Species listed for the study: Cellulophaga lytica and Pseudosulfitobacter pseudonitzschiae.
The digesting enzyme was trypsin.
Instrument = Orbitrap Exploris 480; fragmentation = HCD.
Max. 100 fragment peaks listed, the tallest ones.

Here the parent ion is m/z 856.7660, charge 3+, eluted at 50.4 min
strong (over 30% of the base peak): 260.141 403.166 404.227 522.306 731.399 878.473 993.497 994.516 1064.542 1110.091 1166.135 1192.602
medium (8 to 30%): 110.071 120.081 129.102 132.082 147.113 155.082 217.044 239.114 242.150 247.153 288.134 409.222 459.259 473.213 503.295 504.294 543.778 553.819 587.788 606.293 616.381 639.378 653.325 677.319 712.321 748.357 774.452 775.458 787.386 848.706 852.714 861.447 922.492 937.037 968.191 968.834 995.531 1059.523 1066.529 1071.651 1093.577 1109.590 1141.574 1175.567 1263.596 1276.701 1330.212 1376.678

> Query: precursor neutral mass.
2567.276 Da, where the mass equals 3 times (m/z − 1.00728).

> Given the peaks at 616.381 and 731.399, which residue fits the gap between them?
They sit 115.018 apart, and that matches aspartate (D) (residue mass 115.027).

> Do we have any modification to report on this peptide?
The answer is no.

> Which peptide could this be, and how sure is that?
TWDIFSKNEAALQADFDLVTAGR
Match probability: 99%

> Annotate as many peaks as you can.
404.227: y4
503.295: y5
616.381: y6
731.399: y7
878.473: y8
993.497: y9
1064.542: y10
1192.602: y11
288.134: b2
403.166: b3
1263.596: b11
1376.678: b12
861.447: y8-NH3
1175.567: y11-NH3
587.788: b10-H2O²⁺
260.141: a2
242.150: internal-LQ
120.081: imm(F)